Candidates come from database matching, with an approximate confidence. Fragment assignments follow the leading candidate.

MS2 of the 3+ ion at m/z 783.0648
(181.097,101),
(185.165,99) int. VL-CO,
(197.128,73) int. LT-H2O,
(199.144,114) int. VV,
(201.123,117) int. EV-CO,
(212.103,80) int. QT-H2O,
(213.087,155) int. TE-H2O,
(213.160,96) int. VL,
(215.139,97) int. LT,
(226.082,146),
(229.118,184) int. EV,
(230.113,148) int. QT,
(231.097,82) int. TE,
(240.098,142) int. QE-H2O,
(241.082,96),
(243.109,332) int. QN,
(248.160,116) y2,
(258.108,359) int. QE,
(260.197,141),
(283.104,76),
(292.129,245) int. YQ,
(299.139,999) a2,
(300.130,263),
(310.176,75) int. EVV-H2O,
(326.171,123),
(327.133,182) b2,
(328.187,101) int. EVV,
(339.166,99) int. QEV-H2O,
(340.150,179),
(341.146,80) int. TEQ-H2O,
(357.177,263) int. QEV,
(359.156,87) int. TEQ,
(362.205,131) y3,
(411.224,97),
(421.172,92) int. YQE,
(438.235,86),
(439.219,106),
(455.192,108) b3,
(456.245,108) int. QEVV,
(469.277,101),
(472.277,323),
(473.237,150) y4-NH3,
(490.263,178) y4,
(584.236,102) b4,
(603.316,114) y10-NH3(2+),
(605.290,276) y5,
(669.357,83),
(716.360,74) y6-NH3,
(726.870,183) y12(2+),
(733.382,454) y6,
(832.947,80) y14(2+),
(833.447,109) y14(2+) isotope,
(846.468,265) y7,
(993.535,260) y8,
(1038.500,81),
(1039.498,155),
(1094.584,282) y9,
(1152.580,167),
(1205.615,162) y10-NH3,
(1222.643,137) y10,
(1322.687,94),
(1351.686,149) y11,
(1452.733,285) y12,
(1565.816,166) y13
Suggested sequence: YYQEVVLTEQTFIKDQNTK
Confidence: almost certain
Also possible: none close
Modified residues: none
Molecular formula: C106H163N25O35
Mass error: -0.8 ppm
Intensity explained: 77%
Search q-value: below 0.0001
Organism: Chlorobaculum tepidum

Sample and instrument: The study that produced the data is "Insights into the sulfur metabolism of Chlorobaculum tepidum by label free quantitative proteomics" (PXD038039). The specimen is from Chlorobaculum tepidum TLS. Experimental condition: material: whole cell lysate; time: 20 hours post incubation. Proteolytic enzyme: trypsin. Note that fragmentation was by HCD.